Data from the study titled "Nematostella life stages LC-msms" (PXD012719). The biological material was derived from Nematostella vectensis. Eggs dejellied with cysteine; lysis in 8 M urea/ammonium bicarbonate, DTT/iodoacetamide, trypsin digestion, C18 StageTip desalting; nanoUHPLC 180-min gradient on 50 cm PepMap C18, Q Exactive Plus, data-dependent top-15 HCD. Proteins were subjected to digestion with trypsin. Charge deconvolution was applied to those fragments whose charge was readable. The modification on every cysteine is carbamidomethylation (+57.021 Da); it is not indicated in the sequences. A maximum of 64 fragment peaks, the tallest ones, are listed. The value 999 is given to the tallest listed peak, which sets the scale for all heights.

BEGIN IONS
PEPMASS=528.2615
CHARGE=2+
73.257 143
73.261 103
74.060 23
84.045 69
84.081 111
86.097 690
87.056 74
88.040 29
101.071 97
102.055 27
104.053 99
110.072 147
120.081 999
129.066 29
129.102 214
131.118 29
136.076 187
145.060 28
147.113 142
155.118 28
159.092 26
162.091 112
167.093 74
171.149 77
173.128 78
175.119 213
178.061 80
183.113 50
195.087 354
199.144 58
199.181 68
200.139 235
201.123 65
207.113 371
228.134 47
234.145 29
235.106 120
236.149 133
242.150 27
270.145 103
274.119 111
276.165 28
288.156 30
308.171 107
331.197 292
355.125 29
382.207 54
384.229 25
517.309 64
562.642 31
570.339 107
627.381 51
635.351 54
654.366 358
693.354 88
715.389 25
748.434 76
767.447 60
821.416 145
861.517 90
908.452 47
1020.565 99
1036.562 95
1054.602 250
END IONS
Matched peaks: 147.113 [y1 +K], 234.145 [y2 +S], 331.197 [y3 +P], 693.354 [y6 +SFQ], 821.416 [y8 +GA], 908.452 [y9 +S], 235.106 [b2 +FS], 129.102 [y1-H2O], 274.119 [b3-H2O], 207.113 [a2], 84.045 [immonium Q-NH3], 84.081 [immonium K-NH3], 101.071 [immonium Q], 120.081 [immonium F]
Interpretation: FSGASFQPSK - 99%
Monoisotopic mass: 1054.5084 Da | Precursor error: +0.1 ppm | Backbone bonds with an ion: 6 of 9 | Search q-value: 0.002 | Protein match: Enoyl reductase (ER) domain-containing protein (NEMVEDRAFT_v1g86996, A7RMP3) | Organism: Nematostella vectensis | Peptide ends: one end was not made by the enzyme | Order not shown by the fragments: G3-A4, S5-Q7